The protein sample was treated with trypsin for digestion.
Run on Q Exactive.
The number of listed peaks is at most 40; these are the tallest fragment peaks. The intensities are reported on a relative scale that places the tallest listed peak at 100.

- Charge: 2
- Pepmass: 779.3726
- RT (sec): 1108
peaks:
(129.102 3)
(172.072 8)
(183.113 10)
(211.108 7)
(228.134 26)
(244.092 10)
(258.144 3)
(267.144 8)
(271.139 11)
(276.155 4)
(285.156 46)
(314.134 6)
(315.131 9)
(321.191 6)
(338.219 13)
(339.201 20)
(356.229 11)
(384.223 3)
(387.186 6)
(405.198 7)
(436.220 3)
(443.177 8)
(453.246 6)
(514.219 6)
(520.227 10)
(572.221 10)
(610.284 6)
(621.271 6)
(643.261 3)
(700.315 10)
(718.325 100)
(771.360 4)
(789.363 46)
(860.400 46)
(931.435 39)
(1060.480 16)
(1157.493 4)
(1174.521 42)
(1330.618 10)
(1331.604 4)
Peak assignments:
276.155 y2 +EK
405.198 y3 +E
520.227 y4 +D
621.271 y5 +T
718.325 y6 +P
789.363 y7 +A
860.400 y8 +A
931.435 y9 +A
1060.480 y10 +E
1174.521 y11 +N
1330.618 y13 +GV
228.134 b2 +LN
285.156 b3 +G
384.223 b4 +V
129.102 y1-H2O
258.144 y2-H2O
387.186 y3-H2O
700.315 y6-H2O
1157.493 y11-NH3
211.108 b2-NH3
267.144 b3-H2O
610.284 b6-NH3
356.229 a4
172.072 internal-NG
244.092 internal-NE
271.139 internal-NGV
314.134 internal-PTD
315.131 internal-NEA
443.177 internal-PTDE
572.221 internal-PTDEE
Rank 1: LNGVNEAAAPTDEEK (prob. 99%)
Molecular formula: C64H104N18O27
Calculated monoisotopic mass: 1556.7318 Da
Precursor error: -0.8 ppm
Matched intensity: 88%
Neutral mass: 1556.731 Da
Residues the ladder does not order: L1-N2, E14-K15